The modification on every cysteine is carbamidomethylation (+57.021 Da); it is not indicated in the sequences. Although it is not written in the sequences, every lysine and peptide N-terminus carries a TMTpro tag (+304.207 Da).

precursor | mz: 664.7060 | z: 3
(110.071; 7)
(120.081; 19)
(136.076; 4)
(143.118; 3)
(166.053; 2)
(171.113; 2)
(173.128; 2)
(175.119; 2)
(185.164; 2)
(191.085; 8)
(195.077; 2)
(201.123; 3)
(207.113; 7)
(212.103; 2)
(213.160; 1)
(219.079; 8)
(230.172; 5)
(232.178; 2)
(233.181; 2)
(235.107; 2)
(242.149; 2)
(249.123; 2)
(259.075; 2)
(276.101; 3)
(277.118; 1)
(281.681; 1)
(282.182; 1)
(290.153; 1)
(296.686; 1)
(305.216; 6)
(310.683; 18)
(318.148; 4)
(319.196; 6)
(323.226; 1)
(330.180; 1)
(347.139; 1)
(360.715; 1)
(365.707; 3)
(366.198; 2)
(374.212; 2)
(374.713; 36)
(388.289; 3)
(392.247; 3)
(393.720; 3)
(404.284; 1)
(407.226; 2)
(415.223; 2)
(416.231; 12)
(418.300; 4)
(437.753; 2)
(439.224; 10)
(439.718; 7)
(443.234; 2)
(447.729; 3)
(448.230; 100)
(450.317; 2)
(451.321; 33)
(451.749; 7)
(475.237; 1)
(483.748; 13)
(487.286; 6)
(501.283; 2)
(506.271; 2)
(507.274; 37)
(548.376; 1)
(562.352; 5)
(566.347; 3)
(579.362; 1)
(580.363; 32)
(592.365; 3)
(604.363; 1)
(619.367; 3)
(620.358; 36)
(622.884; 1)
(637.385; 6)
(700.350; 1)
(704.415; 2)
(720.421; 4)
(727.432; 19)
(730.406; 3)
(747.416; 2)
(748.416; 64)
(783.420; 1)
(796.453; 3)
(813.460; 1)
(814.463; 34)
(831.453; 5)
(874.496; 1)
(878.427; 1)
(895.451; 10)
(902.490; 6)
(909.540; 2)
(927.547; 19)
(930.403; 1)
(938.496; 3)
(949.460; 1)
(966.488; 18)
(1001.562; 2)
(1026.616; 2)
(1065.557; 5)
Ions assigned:
m/z 451.321: y1 +K
m/z 580.363: y2 +E
m/z 727.432: y3 +F
m/z 814.463: y4 +S
m/z 927.547: y5 +L
m/z 1026.616: y6 +V
m/z 392.247: b1 +S
m/z 507.274: b2 +D
m/z 620.358: b3 +L
m/z 748.416: b4 +Q
m/z 895.451: b5 +M(+15.99)
m/z 966.488: b6 +A
m/z 1065.557: b7 +V
m/z 562.352: y2-H2O
m/z 281.681: y2-H2O(2+)
m/z 796.453: y4-H2O
m/z 909.540: y5-H2O
m/z 730.406: b4-H2O
m/z 831.453: b5-CH4SO
m/z 878.427: b5-NH3
m/z 902.490: b6-CH4SO
m/z 949.460: b6-NH3
m/z 1001.562: b7-CH4SO
m/z 592.365: a3
m/z 720.421: a4
m/z 938.496: a6
m/z 143.118: int(AV-CO)
m/z 171.113: int(AV)
m/z 173.128: int(LS-CO)
m/z 185.164: int(VL-CO)
m/z 191.085: int(M(+15.99)A-CO)
m/z 201.123: int(LS)
m/z 207.113: int(SF-CO)
m/z 213.160: int(VL)
m/z 219.079: int(M(+15.99)A)
m/z 235.107: int(SF)
m/z 242.149: int(LQ)
m/z 249.123: int(FE-CO)
m/z 276.101: int(QM(+15.99))
m/z 277.118: int(FE)
m/z 318.148: int(M(+15.99)AV)
m/z 347.139: int(QM(+15.99)A)
m/z 120.081: immonium F
m/z 305.216: tag ion
Sequence: SDLQM(+15.99)AVLSFEK
Estimated probability: 99%
Lower-ranked matches: none
Modifications: oxidation on M5 | Formula: C76[13C]14H148N16[15N]4O27S | Precursor mass error: +3.4 ppm | Matched intensity: 58% | Cleavages seen: 11 of 11 | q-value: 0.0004 | Source protein: Ubiquitin-like modifier-activating enzyme 6 (UBA6, A0AVT1) | Protein positions: 840-851 | Protein's organism: Homo sapiens | Precursor neutral mass: 1991.096 Da

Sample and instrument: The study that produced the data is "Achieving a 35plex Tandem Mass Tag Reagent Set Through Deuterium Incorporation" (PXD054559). Biological source: Homo sapiens. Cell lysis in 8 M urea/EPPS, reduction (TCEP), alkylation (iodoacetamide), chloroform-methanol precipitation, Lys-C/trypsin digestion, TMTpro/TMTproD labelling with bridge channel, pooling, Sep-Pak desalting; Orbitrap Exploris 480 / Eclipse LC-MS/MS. Conditions of this sample: material: cells. The protease used was trypsin. The spectra were recorded with HCD fragmentation.